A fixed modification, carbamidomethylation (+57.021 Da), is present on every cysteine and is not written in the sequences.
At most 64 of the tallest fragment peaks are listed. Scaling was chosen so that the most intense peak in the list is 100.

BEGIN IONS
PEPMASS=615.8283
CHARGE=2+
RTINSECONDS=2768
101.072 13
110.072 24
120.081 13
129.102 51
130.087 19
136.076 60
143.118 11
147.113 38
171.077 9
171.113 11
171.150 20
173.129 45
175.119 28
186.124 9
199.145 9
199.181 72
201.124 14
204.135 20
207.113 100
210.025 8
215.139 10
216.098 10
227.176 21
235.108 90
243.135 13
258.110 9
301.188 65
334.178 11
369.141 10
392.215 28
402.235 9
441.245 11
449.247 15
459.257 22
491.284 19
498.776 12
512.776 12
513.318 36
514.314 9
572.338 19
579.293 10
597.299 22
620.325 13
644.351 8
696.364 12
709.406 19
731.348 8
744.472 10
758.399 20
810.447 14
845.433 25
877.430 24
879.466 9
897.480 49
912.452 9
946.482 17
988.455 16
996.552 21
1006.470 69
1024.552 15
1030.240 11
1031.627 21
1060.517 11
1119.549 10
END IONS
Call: AYVSTHIGTPGK [99%]
Theoretical neutral mass: 1229.6404 Da
Mass error: +1.3 ppm
Bonds covered: 10 of 11
Neutral mass: 1229.642 Da
Marked peaks: 110.072 is imm H, 129.102 is y1-H2O, 130.087 is y1-NH3, 136.076 is imm Y, 143.118 is internal IG-CO, 147.113 is y1, 171.113 is internal IG, 186.124 is y2-H2O, 204.135 is y2, 207.113 is a2, 235.108 is b2, 301.188 is y3, 334.178 is b3, 402.235 is y4, 441.245 is y5-H2O, 449.247 is y9++, 459.257 is y5, 498.776 is y10++, 572.338 is y6, 709.406 is y7, 810.447 is y8, 879.466 is y9-H2O, 897.480 is y9, 912.452 is b9-H2O, 996.552 is y10

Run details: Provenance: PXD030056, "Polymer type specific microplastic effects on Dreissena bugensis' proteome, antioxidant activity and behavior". The biological material was derived from Dreissena rostriformis bugensis. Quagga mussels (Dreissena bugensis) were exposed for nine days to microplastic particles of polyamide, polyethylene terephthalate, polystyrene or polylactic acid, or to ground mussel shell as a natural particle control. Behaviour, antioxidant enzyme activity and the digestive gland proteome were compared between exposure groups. Enzyme: trypsin. Analysis was carried out on Q Exactive HF-X.